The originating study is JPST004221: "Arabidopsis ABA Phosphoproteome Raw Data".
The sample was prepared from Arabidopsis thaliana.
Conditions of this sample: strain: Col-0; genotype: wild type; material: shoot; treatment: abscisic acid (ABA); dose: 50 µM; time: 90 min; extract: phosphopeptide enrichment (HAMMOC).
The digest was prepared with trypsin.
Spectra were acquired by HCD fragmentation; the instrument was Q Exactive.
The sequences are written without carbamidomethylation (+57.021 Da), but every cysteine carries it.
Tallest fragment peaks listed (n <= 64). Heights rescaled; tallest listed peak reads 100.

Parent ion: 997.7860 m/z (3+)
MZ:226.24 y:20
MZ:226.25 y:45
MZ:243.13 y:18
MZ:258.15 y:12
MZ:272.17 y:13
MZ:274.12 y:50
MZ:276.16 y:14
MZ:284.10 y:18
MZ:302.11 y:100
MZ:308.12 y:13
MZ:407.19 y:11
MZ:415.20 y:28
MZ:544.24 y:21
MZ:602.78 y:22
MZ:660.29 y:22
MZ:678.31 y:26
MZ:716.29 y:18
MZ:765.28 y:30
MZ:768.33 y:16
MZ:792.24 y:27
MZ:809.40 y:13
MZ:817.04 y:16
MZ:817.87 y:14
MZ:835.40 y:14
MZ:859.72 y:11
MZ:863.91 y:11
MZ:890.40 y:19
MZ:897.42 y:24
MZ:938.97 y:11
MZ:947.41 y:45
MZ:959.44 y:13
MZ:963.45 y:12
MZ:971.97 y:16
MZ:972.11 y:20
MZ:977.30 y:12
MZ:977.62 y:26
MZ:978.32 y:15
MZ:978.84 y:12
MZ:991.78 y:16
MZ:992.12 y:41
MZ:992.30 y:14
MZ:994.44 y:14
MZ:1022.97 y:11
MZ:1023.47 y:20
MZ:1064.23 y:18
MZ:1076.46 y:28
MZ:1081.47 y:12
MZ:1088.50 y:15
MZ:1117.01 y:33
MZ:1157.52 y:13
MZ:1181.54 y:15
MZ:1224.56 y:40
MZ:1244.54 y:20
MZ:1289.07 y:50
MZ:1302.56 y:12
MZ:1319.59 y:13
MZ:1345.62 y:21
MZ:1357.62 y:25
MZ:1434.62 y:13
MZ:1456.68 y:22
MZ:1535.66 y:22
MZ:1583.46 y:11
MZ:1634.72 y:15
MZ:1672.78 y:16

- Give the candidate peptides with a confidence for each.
  DWLESQGHQYIVTDDKEGPDCELEK (prob. 99%)

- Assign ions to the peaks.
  [(276.16, "y2 +EK"), (678.31, "y5 +CEL"), (890.40, "y7 +PD"), (947.41, "y8 +G"), (1076.46, "y9 +E"), (602.78, "y10^2 +K"), (1319.59, "y11 +D"), (660.29, "y11^2"), (1434.62, "y12 +D"), (1535.66, "y13 +T"), (768.33, "y13^2"), (1634.72, "y14 +V"), (817.87, "y14^2"), (1088.50, "y18^2"), (1117.01, "y19^2 +G"), (1224.56, "y21^2 +SQ"), (1289.07, "y22^2 +E"), (859.72, "y22^3"), (1345.62, "y23^2 +L"), (897.42, "y23^3"), (959.44, "y24^3 +W"), (302.11, "b2 +DW"), (415.20, "b3 +L"), (544.24, "b4 +E"), (1081.47, "b9"), (1244.54, "b10 +Y"), (1357.62, "b11 +I"), (1456.68, "b12 +V"), (1672.78, "b14 +TD"), (1022.97, "b17^2 +DKE"), (1157.52, "b20^2 +GPD"), (258.15, "y2-18"), (1302.56, "y11-17"), (284.10, "b2-18"), (274.12, "a2"), (991.78, "precursor-18^3"), (992.12, "precursor-17^3"), (243.13, "LE internal"), (1023.47, "b17^2 isotope")]